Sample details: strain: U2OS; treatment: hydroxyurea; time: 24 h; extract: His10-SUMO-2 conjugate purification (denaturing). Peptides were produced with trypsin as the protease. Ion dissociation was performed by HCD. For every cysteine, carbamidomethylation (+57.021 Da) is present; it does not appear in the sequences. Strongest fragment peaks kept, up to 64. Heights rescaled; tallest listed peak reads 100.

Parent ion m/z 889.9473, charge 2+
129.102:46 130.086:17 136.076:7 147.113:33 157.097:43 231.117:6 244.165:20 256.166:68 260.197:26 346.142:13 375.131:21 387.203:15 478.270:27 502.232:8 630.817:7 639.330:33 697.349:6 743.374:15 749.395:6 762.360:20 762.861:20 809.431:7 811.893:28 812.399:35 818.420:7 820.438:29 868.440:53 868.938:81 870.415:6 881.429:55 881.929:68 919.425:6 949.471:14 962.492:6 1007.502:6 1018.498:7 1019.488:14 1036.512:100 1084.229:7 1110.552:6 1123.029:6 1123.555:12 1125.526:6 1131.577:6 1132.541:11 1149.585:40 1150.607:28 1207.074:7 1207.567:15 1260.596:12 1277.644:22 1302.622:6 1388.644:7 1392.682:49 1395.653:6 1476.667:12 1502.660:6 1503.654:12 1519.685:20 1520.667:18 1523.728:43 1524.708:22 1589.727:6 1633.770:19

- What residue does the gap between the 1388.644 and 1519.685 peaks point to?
  The separation is 131.041, consistent with methionine (M) at residue mass 131.040.

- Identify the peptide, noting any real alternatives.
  {"[Carbamyl]-LVMDQISEARDSMLK": "near certain"}

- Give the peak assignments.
  129.102 → a1
130.086 → y1-NH3
147.113 → y1
157.097 → b1
231.117 → internal VM
256.166 → b2
260.197 → y2
346.142 → internal VMD
375.131 → internal MDQ
387.203 → b3
478.270 → y4
502.232 → b4
630.817 → y11-NH3++
639.330 → y11++
743.374 → b6
749.395 → y6
762.360 → y13++
762.861 → y13++ isotope
811.893 → y14++
812.399 → b7-H2O
820.438 → y7
881.429 → prec-NH3++
881.929 → prec-NH3++ isotope
949.471 → y8
1018.498 → y9-H2O
1019.488 → y9-NH3
1036.512 → y9
1131.577 → y10-H2O
1149.585 → y10
1277.644 → y11
1388.644 → b12
1392.682 → y12
1502.660 → b13-NH3
1519.685 → b13
1523.728 → y13

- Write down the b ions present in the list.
  b1, b2, b3, b4, b6, b12 and b13.